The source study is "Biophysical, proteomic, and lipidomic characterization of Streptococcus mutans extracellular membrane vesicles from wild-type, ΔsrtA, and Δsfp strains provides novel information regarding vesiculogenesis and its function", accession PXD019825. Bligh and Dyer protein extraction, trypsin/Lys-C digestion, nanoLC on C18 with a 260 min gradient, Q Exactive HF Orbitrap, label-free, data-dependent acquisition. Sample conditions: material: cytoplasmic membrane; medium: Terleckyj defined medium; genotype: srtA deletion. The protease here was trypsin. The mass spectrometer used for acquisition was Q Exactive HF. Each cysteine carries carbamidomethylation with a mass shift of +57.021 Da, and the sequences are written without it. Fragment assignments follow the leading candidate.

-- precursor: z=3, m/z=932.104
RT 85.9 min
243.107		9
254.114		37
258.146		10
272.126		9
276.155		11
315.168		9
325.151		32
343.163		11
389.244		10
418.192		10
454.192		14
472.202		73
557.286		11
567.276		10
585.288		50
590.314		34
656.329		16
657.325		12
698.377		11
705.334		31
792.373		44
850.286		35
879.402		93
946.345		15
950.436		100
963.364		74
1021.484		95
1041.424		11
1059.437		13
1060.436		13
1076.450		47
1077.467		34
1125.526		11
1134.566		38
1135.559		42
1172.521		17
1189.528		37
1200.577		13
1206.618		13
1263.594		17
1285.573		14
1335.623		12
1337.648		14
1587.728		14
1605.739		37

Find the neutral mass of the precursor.
Neutral mass = 3 × (m/z − 1.00728) = 2793.290 Da.

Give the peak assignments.
| m/z | ion |
|---|---|
| 276.155 | y2 +EK |
| 389.244 | y3 +I |
| 590.314 | y5 +SN |
| 705.334 | y6 +D |
| 792.373 | y7 +S |
| 879.402 | y8 +S |
| 950.436 | y9 +A |
| 1021.484 | y10 +A |
| 1134.566 | y11 +L |
| 1263.594 | y12 +E |
| 1605.739 | y16 |
| 243.107 | b2 +NQ |
| 850.286 | b7 |
| 963.364 | b8 +L |
| 1076.450 | b9 +I |
| 1189.528 | b10 +L |
| 258.146 | y2-H2O |
| 1587.728 | y16-H2O |
| 946.345 | b8-NH3 |
| 1059.437 | b9-NH3 |
| 1172.521 | b10-NH3 |
| 343.163 | int PSSA |
| 472.202 | int PSSAE |
| 585.288 | int PSSAEL |
| 1060.436 | b9-NH3 isotope |
| 1135.559 | y11 isotope |

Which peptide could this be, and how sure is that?
NQEM(ox)SDELILPSSAELAASSDSNIEK
ID confidence: 0.99
Alternatives: none